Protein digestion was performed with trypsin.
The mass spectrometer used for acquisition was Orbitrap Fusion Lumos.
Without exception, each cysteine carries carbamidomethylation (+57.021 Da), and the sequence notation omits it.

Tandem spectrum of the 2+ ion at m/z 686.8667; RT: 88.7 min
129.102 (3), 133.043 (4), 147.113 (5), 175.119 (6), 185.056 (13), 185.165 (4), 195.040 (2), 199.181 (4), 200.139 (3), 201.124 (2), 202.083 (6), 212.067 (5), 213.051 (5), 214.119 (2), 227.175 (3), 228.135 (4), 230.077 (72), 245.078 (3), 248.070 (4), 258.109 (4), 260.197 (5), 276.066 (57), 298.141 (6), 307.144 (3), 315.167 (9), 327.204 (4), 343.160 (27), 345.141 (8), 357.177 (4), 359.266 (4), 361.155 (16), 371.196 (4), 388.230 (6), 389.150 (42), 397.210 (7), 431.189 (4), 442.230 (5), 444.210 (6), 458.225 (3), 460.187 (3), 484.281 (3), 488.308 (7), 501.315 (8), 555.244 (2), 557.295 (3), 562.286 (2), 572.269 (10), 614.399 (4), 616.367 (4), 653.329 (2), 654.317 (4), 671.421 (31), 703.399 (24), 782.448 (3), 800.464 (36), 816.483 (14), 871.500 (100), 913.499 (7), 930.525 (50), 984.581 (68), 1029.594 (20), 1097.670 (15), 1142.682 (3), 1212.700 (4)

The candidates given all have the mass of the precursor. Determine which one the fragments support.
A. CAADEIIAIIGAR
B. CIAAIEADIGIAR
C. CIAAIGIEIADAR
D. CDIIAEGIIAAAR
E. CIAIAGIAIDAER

D fits best. Matched fragment ions of the b and y series: 2 for A, 2 for B, 2 for C, 12 for D and 2 for E.

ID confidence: very strong
Marked peaks: 871.50 is y9, 984.58 is y10, 276.07 is b2, 389.15 is b3, 800.46 is y8, 671.42 is y7, 361.16 is a3, 1097.67 is y11, 501.32 is y5, 175.12 is y1, 388.23 is y4, 371.20 is internal-IAEG, 327.20 is internal-IAAA, 199.18 is internal-II-CO, 248.07 is a2, 1212.70 is y12, 258.11 is internal-AEG, 614.40 is y6, 133.04 is a1, 782.45 is y8-H2O, 227.18 is internal-II, 214.12 is internal-AAA